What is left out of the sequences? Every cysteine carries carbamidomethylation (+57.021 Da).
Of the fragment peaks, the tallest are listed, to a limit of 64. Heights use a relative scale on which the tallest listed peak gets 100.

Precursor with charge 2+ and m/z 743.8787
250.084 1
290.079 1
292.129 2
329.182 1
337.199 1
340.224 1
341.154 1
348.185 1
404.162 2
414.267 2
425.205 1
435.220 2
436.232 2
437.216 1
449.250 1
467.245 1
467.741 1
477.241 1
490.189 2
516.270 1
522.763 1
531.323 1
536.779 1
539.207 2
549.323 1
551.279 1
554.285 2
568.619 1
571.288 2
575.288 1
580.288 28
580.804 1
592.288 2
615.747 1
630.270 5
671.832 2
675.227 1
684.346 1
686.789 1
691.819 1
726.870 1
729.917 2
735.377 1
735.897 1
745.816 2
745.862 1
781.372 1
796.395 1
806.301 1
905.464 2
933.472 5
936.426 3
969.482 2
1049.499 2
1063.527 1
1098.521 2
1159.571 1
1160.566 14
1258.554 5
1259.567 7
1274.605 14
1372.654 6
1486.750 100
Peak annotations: y4 348.185, y5 435.220, y9++ 467.245, internal-PEHL 477.241, y10-H2O++ 522.763, b5 554.285, y11-H2O++ 571.288, y11++ 580.288, precursor-NH3++ 735.377, b8 905.464, y9 933.472, y11 1159.571, y12 1274.605, precursor 1486.750
Candidates, best first:
* LVDPEHLTFSSGGK [90%]
Molecular formula: C66H103N17O22
Monoisotopic mass: 1485.7464 Da
Precursor mass error: -2.4 ppm
Cleavages seen: 6 of 13
Protein's organism: Caulobacter vibrioides
Neutral mass: 1485.743 Da
Order not fixed by the main ion series: L1-V2, P4-E5, H6-T8, S11-K14

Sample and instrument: Derived from Caulobacter vibrioides NA1000. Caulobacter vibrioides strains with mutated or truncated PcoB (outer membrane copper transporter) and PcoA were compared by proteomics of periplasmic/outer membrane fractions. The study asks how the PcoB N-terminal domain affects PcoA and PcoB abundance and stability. For digestion, trypsin was used. The mass spectrometer used for acquisition was timsTOF Pro.